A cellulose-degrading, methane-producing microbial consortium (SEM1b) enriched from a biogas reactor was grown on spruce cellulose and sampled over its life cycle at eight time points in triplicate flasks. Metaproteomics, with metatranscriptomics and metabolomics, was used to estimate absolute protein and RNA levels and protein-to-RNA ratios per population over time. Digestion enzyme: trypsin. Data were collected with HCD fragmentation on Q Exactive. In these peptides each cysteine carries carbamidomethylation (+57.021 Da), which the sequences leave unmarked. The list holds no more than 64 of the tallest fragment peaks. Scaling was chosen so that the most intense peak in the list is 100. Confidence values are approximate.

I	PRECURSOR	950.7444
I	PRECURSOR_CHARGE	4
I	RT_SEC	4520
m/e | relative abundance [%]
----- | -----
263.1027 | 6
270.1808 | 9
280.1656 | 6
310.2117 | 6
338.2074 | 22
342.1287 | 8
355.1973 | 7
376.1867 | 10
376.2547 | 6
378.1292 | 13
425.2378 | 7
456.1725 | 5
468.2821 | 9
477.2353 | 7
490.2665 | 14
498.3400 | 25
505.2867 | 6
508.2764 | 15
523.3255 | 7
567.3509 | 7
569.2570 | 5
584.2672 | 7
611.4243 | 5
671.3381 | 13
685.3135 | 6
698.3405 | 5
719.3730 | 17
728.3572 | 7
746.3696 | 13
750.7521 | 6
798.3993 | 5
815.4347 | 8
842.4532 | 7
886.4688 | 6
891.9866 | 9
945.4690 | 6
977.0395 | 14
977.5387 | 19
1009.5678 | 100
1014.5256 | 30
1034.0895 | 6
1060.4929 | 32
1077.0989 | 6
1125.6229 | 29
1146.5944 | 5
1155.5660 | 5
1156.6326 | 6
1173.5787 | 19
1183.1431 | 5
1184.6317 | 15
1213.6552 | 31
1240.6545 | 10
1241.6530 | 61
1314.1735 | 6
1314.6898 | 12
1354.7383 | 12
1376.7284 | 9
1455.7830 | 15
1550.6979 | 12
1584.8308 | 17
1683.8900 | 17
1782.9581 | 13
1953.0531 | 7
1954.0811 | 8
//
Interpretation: DLFTKNPDEIFDDPSIGIVVETIGGIGAAYEFTKK
Estimated probability: 98%
Could also be: -
Modifications: none | Chemical formula: C174H267N39O56 | Monoisotopic mass: 3798.9244 Da | Backbone bonds with an ion: 22 of 34 | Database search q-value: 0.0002 | Protein match: Homoserine dehydrogenase (Cthe_1376, A3DF79) | Protein positions: 53-87 | Taxon: Acetivibrio thermocellus | Order taken from the database: D1-F3, K5-N6, P7-E9, S15-I16, G17-I18, G25-I26, G27-A28, Y30-E31, T33-K35
Identified fragments: 263.10 int(FD) | 270.18 int(GIV) | 342.13 int(PDE) | 355.20 int(PSIG) | 376.19 b3 | 376.25 y3 | 378.13 int(FDD) | 456.17 int(NPDE) | 468.28 int(PSIGI) | 477.24 b4 | 523.33 y4 | 567.35 int(PSIGIV) | 719.37 b6 | 750.75 y22 3+ | 815.43 y6 | 842.45 y16 2+ | 886.47 y7 | 891.99 y17 2+ | 977.04 y19 2+ | 977.54 y19 2+ isotope | 1014.53 y9 | 1060.49 b9 | 1077.10 y21 2+ | 1125.62 y22 2+ | 1155.57 b10-H2O | 1173.58 b10 | 1183.14 y23 2+ | 1184.63 y11 | 1240.65 y24 2+ | 1241.65 y12 | 1314.17 y25 2+ | 1354.74 y13 | 1455.78 y14 | 1550.70 b13 | 1584.83 y15 | 1683.89 y16 | 1782.96 y17 | 1953.05 y19